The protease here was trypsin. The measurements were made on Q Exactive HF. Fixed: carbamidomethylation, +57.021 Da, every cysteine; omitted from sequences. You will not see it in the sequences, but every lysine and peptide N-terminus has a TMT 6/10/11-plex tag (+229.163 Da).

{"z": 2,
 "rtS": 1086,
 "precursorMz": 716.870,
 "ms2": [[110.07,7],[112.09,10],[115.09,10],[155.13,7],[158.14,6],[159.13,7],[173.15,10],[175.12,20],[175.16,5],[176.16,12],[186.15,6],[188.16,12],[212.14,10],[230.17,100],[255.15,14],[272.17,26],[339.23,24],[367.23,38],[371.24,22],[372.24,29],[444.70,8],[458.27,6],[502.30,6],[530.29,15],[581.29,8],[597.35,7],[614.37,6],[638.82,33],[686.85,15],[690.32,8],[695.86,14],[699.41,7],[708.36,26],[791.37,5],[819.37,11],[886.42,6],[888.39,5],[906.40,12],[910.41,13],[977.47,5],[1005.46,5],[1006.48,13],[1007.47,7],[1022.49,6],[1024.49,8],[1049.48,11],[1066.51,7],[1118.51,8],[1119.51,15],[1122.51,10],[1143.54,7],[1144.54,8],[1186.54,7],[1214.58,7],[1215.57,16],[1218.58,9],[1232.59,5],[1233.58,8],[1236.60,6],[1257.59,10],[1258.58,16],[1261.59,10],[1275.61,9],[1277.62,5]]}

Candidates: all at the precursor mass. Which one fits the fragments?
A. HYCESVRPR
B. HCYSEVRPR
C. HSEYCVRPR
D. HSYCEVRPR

Option A. Count the b and y ions that match: 11 for A, 8 for B, 7 for C and 7 for D.

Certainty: almost certain, 99%
Peak labels: 110.07 (imm(H)) | 112.09 (imm(R-NH3)) | 175.12 (y1) | 230.17 (tag ion) | 255.15 (y2-NH3) | 272.17 (y2) | 339.23 (a1) | 367.23 (b1) | 444.70 (b5-H2O(2+)) | 502.30 (a2) | 530.29 (b2) | 581.29 (b7(2+)) | 597.35 (y5-NH3) | 614.37 (y5) | 690.32 (b3) | 708.36 (precursor-NH3(2+)) | 791.37 (a4) | 819.37 (b4) | 886.42 (y7-NH3) | 888.39 (b5-H2O) | 906.40 (b5) | 977.47 (a6) | 1005.46 (b6) | 1049.48 (y8-NH3) | 1066.51 (y8) | 1144.54 (b7-NH3)